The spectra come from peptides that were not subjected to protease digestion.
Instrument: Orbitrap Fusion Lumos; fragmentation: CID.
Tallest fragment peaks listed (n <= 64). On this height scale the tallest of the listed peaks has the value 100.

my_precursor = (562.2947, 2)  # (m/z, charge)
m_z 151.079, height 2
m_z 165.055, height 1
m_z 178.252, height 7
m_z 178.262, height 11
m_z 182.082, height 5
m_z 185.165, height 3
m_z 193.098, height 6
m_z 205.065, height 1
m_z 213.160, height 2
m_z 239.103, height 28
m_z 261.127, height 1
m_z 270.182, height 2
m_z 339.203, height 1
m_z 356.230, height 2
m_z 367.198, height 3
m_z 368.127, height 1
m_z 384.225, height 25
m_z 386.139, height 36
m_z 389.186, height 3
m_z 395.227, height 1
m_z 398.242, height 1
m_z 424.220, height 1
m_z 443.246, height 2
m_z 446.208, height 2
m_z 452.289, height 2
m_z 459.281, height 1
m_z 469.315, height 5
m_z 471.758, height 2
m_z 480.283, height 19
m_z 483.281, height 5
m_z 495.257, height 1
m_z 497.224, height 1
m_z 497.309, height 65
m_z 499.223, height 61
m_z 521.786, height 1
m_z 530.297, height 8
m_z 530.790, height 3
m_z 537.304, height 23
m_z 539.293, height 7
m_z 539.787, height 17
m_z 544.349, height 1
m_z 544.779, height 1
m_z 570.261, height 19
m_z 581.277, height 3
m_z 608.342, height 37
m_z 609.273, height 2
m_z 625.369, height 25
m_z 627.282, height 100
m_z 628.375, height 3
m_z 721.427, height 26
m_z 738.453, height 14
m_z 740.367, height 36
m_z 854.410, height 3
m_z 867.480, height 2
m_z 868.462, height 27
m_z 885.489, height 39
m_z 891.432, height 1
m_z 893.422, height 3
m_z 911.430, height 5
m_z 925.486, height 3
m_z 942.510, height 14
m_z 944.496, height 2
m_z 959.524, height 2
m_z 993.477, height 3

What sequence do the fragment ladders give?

For the precursor at m/z 562.2947 in charge state 2+, the neutral mass is 1122.575 Da.

From a start of water plus a proton (19.018), the y ions read from the C-terminal end:
y1 182.082: +163.064 = Y
y2 239.103: +57.021 = G
y3 386.139: +147.036 = M(+15.99)
y4 499.223: +113.084 = L/I
y5 570.261: +71.038 = A
y6 627.282: +57.021 = G
y7 740.367: +113.085 = L/I
y8 854.410: +114.043 = N
y9 911.430: +57.020 = G
Last y ion to whole peptide (MH+): 212.15 = a gap that could be L/I + V

b series | from N-terminus | start H+ (1.007):
b2 213.160: +212.153 = a gap that could be L/I + V
b3 270.182: +57.022 = G
b4 384.225: +114.043 = N
b5 497.309: +113.084 = L/I
b? 625.369: +128.060 = a gap that could be Q, or A + G
b? 738.453: +113.084 = L/I
b? 885.489: +147.036 = M(+15.99)
b? 942.510: +57.021 = G
Last b -> MH+ - H2O (whole peptide): 163.06 = Y

These singly charged ions give only part of the sequence: [212.153]GNLGALM(+15.99)GY. L stands for leucine or isoleucine, which have the same mass.

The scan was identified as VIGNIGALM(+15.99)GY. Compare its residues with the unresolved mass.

Gap 212.153 -> VI (212.152)
Peptide mass: 1122.574 Da (calculated).

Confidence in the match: high
Ion assignments: 182.082 (y1+); 239.103 (y2+); 386.139 (y3+); 499.223 (y4+); 570.261 (y5+); 627.282 (y6+); 740.367 (y7+); 854.410 (y8+); 911.430 (y9+); 213.160 (b2+); 270.182 (b3+); 384.225 (b4+); 497.309 (b5+); 625.369 (b7+); 738.453 (b8+); 885.489 (b9+); 942.510 (b10+); 368.127 (y3-H2O+); 367.198 (b4-NH3+); 480.283 (b5-NH3+); 537.304 (b6-NH3+); 608.342 (b7-NH3+); 721.427 (b8-NH3+); 867.480 (b9-H2O+); 868.462 (b9-NH3+); 925.486 (b10-NH3+); 185.165 (a2+); 356.230 (a4+); 469.315 (a5+); 530.297 (precursor-CH4SO++); 205.065 (internal-M(+15.99)G); 261.127 (internal-LM(+15.99)); 389.186 (internal-GALM(+15.99)); 398.242 (internal-IGNI)